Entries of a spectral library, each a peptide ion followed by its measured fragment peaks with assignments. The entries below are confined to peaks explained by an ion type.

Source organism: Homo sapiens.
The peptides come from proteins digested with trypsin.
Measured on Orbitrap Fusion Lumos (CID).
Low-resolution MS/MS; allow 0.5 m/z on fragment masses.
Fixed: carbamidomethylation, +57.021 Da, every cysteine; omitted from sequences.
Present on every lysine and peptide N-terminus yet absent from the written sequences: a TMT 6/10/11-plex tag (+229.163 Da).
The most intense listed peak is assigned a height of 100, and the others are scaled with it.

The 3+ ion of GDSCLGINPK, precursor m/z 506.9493
Mz = 237.25, h = 22, annotation = y2(2+);
Mz = 294.28, h = 29, annotation = y3(2+);
Mz = 376.38, h = 46, annotation = y1;
Mz = 410.28, h = 25, annotation = b6(2+);
Mz = 456.35, h = 51, annotation = y2-NH3;
Mz = 466.76, h = 98, annotation = b7(2+);
Mz = 473.43, h = 100, annotation = y2;
Mz = 474.50, h = 18, annotation = y2 iso1;
Mz = 501.08, h = 52, annotation = precursor-H2O(3+);
Mz = 523.97, h = 25, annotation = b8(2+);
Mz = 563.46, h = 9, annotation = b9-H2O(2+);
Mz = 572.41, h = 65, annotation = b9(2+);
Mz = 587.42, h = 50, annotation = y3;
Mz = 588.38, h = 9, annotation = y3 iso1;
Mz = 649.36, h = 7, annotation = b4;
Mz = 762.39, h = 18, annotation = b5;
Mz = 819.42, h = 56, annotation = b6;
Mz = 820.49, h = 9, annotation = b6 iso1;
Mz = 932.50, h = 21, annotation = b7;
Mz = 1046.55, h = 8, annotation = b8
Assignment confidence: secure, 99%